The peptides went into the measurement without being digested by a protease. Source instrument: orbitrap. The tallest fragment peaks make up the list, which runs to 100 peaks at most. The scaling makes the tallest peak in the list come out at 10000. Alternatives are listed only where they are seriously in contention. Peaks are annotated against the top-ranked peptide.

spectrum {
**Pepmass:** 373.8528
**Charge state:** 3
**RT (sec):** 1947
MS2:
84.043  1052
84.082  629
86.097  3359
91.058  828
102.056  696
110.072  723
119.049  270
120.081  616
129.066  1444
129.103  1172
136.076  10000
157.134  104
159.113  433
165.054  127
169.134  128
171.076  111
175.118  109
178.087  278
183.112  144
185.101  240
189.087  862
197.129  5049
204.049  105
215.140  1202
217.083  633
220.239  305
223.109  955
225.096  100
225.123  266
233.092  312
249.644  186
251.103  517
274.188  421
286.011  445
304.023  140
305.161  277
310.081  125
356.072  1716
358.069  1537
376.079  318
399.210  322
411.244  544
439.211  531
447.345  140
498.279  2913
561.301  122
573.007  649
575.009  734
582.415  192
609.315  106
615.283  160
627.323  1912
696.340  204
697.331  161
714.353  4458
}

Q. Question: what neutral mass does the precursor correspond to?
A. First m/z − 1.00728, then × 3: 1118.537 Da.

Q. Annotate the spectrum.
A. y2 +RV (274.188), y3 +H (411.244), y4 +S (498.279), y4^2 (249.644), y5 +E (627.323), y6 +S (714.353), y7^2 +Y (439.211), y5-H2O (609.315), y5-H2O^2 (305.161), y6-H2O (696.340), y6-NH3 (697.331), b2-H2O (225.123), a1 (102.056), a2 (215.140), int SE-CO (189.087), int SE (217.083), int YS-CO (223.109), int SH (225.096), int YS-H2O (233.092), int YS (251.103), Imm-L/I (86.097), Imm-H (110.072), Imm-Y (136.076)

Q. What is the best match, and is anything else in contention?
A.
1. EIYSESHRV (firm)

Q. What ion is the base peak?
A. m/z 136.076 = Imm-Y; the immonium ion of tyrosine.

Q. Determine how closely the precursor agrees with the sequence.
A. The calculated m/z equals 373.8525; accordingly, the error equals +0.8 ppm.

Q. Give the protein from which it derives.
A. RCC1-like G exchanging factor-like protein (RCC1L, Q96I51), residues 214 to 222.